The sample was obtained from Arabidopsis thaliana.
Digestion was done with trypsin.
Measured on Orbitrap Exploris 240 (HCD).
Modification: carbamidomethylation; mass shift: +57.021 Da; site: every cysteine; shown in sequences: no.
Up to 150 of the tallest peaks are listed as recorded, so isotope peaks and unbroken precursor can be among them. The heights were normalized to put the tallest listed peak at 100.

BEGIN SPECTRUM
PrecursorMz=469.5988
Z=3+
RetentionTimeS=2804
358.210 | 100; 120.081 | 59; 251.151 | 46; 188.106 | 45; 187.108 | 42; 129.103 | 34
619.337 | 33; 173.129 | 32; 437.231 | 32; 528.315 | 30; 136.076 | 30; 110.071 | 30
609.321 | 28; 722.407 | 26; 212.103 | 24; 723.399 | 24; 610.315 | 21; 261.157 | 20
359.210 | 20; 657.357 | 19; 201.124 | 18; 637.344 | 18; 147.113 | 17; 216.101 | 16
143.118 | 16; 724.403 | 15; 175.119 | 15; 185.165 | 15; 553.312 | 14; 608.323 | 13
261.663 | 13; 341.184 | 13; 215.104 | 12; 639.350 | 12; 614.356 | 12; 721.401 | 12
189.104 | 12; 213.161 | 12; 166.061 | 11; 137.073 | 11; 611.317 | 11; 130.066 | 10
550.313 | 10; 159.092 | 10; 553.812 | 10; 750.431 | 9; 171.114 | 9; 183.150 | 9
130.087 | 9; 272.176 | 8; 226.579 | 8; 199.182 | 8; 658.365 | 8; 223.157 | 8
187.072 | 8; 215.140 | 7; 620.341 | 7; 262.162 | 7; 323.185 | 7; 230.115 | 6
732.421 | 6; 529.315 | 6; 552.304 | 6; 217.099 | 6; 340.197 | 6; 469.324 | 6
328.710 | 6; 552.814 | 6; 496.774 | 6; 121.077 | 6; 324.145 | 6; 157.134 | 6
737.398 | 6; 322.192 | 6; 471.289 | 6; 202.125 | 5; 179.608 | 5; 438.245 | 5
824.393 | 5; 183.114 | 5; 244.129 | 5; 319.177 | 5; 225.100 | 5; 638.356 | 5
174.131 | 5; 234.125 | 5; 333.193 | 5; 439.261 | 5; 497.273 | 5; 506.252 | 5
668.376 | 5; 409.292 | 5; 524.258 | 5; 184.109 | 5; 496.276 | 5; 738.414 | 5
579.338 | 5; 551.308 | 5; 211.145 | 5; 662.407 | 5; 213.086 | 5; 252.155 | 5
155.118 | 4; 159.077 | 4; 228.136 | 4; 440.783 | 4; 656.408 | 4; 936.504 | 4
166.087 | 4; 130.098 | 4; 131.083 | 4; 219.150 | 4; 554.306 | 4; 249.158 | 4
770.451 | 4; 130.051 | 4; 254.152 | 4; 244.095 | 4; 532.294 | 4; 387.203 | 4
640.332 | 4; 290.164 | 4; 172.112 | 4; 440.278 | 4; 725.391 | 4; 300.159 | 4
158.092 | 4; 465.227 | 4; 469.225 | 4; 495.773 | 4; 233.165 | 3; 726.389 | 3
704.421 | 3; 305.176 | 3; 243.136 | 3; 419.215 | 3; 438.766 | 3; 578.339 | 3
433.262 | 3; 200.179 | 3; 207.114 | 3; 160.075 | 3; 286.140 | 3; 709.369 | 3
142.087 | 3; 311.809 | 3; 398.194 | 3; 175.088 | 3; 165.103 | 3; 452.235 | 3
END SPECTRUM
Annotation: 147.113: y1 | 261.157: y2 | 131.083: y2^2+ | 358.210: y3 | 179.608: y3^2+ | 471.289: y4 | 528.315: y5 | 657.357: y6 | 251.151: b2 | 437.231: b3 | 550.313: b4 | 637.344: b5 | 319.177: b5^2+ | 750.431: b6 | 936.504: b8 | 129.103: y1-H2O | 130.087: y1-NH3 | 244.129: y2-NH3 | 340.197: y3-H2O | 341.184: y3-NH3 | 639.350: y6-H2O | 640.332: y6-NH3 | 619.337: b5-H2O | 732.421: b6-H2O | 223.157: a2 | 387.203: int(WIS) | 110.071: immonium H | 159.092: immonium W | 252.155: b2 iso1 | 262.162: y2 iso1 | 359.210: y3 iso1 | 529.315: y5 iso1 | 620.341: b5-H2O iso1 | 658.365: y6 iso1
Interpretation: IHWISLEGLPNK 99%
Molecular formula: C66H103N17O17; Calculated mass: 1405.7718 Da; Intensity explained: 36%; Bond coverage: 10 of 11; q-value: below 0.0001; Measured neutral mass: 1405.775 Da; Order taken from the database: I1-H2